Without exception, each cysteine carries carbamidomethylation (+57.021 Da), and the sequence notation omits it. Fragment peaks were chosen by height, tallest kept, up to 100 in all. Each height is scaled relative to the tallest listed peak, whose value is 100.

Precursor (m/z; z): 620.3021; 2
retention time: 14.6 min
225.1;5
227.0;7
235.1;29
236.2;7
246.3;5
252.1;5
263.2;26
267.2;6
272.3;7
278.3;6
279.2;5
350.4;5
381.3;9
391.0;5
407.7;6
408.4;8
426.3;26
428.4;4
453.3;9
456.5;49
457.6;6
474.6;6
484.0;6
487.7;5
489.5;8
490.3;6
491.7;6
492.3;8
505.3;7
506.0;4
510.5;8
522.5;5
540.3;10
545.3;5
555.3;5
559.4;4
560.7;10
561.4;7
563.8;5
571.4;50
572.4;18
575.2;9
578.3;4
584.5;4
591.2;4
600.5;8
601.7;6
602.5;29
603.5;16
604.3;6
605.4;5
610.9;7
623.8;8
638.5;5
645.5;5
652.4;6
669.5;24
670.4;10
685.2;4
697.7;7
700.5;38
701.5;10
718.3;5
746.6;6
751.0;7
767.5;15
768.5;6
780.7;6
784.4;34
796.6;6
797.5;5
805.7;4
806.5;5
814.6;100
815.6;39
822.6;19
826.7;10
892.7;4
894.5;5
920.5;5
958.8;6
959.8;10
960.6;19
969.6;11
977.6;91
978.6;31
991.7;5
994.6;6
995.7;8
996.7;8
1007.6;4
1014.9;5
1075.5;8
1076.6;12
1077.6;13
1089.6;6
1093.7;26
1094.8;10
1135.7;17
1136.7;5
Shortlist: {"DFYNEDPLVK": "confident"}
Mods: none
Molecular formula: C57H82N12O19
Backbone bonds with an ion: 7 of 9
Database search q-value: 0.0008
Source protein: RNA helicase (101735665, A0A8R2AQP5)
Species: Bombyx mori
Fragment annotation: 246.3 (y2), 456.5 (y4), 571.4 (y5), 700.5 (y6), 814.6 (y7), 977.6 (y8), 489.5 (y8²⁺), 263.2 (b2), 426.3 (b3), 540.3 (b4), 669.5 (b5), 784.4 (b6), 994.6 (b8), 1093.7 (b9), 796.6 (y7-H2O), 960.6 (y8-NH3), 652.4 (b5-NH3), 1076.6 (b9-NH3), 235.1 (a2), 457.6 (y4 M+1), 572.4 (y5 M+1), 670.4 (b5 M+1), 701.5 (y6 M+1), 815.6 (y7 M+1), 978.6 (y8 M+1), 1094.8 (b9 M+1)

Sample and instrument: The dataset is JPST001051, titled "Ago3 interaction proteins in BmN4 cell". Source organism: Bombyx mori. Conditions of this sample: strain: BmN4; material: cell lysate; extract: anti-Ago3 immunoprecipitate. Protein cleavage by trypsin. Fragment spectra were generated by CID and measured on LTQ Orbitrap Velos. Fragment masses are of low resolution, good to about 0.5 m/z.